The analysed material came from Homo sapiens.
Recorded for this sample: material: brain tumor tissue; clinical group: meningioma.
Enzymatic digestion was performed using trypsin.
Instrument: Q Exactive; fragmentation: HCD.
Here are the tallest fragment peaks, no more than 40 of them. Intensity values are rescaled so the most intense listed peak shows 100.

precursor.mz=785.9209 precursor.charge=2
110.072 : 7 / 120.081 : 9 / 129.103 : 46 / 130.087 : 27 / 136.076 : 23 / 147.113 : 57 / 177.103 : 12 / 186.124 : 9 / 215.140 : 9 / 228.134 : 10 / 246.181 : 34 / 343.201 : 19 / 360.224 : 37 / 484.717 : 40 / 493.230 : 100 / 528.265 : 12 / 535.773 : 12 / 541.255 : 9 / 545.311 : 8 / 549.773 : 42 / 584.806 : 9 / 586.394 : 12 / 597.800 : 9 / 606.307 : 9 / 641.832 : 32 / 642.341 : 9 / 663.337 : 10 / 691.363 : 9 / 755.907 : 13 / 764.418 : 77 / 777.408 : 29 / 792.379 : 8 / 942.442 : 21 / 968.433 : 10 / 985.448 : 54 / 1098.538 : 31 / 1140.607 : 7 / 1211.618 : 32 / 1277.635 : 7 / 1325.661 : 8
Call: none found
Observed mass: 1569.827 Da